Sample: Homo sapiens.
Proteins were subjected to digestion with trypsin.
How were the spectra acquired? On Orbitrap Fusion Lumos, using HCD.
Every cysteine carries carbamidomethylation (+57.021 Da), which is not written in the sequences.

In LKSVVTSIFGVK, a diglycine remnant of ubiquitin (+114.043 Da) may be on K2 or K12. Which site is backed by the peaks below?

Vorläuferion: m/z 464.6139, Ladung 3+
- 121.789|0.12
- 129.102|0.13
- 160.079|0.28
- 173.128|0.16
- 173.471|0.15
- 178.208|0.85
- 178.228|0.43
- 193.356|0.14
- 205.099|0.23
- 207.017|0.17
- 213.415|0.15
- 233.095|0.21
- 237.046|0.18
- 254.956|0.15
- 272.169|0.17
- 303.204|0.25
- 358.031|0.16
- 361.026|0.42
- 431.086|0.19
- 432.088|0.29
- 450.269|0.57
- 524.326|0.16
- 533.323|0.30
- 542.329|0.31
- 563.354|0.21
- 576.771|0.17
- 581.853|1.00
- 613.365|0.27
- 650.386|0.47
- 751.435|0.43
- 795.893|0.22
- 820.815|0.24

Take y4 at 450.269, y6 at 650.386 and y7 at 751.435: this evidence fits K2 and not K12. The modified residue is K2: LK[GG]SVVTSIFGVK.

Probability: 99%
Assigned peaks:
y4 450.269
y6 650.386
y7 751.435
b4 542.329
y3 303.204
y5 563.354
y1-H2O 129.102